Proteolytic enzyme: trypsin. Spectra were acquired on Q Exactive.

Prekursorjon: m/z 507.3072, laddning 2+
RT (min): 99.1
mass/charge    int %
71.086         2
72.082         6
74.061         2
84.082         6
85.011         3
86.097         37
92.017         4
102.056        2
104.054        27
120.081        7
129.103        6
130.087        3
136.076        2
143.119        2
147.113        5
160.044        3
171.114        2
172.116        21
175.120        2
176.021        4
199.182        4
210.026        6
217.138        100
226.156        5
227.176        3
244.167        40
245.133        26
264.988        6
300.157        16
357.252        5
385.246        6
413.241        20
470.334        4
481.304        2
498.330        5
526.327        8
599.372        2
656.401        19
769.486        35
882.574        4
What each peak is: 147.113 = y_1 | 244.167 = y_2 | 357.252 = y_3 | 470.334 = y_4 | 656.401 = y_6 | 769.486 = y_7 | 385.246 = y_7^2 | 882.574 = y_8 | 245.133 = b_2 | 129.103 = y_1-18 | 130.087 = y_1-17 | 226.156 = y_2-18 | 217.138 = a_2 | 143.119 = internal IG-28 | 171.114 = internal IG | 199.182 = internal II-28 | 227.176 = internal II | 300.157 = internal IGE | 413.241 = internal IIGE | 84.082 = Imm-K-17 | 86.097 = Imm-L/I | 102.056 = Imm-E | 104.054 = Imm-M
Potential peptides:
1. MIIGELLPK (0.50)
2. MLIGELLPK (0.50)
I/L variants: identical fragment masses.